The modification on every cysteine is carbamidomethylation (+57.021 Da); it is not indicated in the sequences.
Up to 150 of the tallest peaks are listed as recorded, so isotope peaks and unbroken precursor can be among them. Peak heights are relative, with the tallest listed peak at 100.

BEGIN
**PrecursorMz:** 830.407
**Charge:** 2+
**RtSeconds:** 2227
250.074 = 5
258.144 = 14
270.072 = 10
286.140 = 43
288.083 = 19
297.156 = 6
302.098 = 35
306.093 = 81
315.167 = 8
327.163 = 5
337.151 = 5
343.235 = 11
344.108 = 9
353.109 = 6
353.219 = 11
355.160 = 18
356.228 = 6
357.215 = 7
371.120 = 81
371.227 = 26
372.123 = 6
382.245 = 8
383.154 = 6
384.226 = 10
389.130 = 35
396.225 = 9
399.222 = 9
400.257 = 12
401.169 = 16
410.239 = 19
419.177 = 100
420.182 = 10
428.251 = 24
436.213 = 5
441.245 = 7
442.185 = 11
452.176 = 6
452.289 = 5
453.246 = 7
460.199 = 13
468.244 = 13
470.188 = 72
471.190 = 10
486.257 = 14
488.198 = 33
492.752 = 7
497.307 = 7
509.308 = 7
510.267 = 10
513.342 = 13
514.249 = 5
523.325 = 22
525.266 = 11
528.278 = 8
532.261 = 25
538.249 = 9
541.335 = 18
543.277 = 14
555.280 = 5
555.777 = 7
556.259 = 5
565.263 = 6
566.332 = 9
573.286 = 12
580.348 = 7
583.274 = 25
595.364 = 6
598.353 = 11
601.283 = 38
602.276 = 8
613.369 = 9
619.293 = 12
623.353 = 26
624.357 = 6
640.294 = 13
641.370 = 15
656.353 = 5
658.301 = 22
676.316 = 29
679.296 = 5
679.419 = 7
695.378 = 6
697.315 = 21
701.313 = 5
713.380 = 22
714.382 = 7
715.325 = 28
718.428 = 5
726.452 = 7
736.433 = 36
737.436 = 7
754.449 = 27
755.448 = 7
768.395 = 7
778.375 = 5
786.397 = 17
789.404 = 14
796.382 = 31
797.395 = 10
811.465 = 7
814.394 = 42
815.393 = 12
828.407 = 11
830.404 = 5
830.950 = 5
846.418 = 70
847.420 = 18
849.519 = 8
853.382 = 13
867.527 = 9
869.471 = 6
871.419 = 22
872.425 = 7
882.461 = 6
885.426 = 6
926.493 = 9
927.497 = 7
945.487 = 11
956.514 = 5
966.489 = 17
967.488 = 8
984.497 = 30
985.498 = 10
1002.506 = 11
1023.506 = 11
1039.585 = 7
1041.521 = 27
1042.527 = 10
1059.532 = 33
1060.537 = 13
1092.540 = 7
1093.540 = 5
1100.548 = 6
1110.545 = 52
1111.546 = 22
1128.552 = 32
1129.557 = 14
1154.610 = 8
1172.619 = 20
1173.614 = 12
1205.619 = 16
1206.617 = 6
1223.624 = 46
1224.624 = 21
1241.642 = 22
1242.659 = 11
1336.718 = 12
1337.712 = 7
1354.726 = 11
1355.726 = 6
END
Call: DEGSVLGGVGLGSLLGDD
Reliability: 0.99
Also possible: nothing close
PTMs: none
Monoisotopic mass: 1658.7999 Da
Matched intensity: 66%
Cleavages seen: 13 of 17
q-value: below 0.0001
Observed mass: 1658.799 Da
Ion assignments: int(LGS) 258.144 | int(LGD) 286.140 | y3-18 288.083 | b3 302.098 | y3 306.093 | int(GLGS) 315.167 | int(GSVL) 357.215 | b4-18 371.120 | int(LGSL) 371.227 | b4-18 13C 372.123 | b4 389.130 | int(LLGD) 399.222 | y4-18 401.169 | y4 419.177 | y4 13C 420.182 | b5-18 470.188 | b5-18 13C 471.190 | b5 488.198 | y5-18 514.249 | y5 532.261 | a6 573.286 | b6-18 583.274 | b6 601.283 | y6 619.293 | b7-18 640.294 | b7 658.301 | y7 676.316 | b8-18 697.315 | b8 715.325 | a9 786.397 | y8 789.404 | b9-18 796.382 | b9 814.394 | b9 13C 815.393 | y9-18 828.407 | parent^2 830.404 | y9 846.418 | y9 13C 847.420 | b10 871.419 | b10 13C 872.425 | y10 945.487 | b11-18 966.489 | b11-18 13C 967.488 | b11 984.497 | b11 13C 985.498 | y11 1002.506 | b12-18 1023.506 | b12 1041.521 | b12 13C 1042.527 | y12 1059.532 | y12 13C 1060.537 | b13-18 1110.545 | b13-18 13C 1111.546 | b13 1128.552 | b13 13C 1129.557 | y13-18 1154.610 | y13 1172.619 | y13 13C 1173.614 | b14-18 1223.624 | b14-18 13C 1224.624 | b14 1241.642 | b15-18 1336.718 | b15-18 13C 1337.712 | b15 1354.726 | b15 13C 1355.726

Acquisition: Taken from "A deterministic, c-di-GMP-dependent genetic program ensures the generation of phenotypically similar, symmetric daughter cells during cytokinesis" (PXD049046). Biological source: Myxococcus xanthus. Conditions of this sample: material: cells; treatment: biotin 100 µM and cephalexin 35 µg/ml; time: 4 h; medium: 1% CTT liquid medium; extract: streptavidin enrichment of biotinylated proteins, on-bead tryptic digest. The protease used was trypsin. Acquisition: HCD on Orbitrap Exploris 480.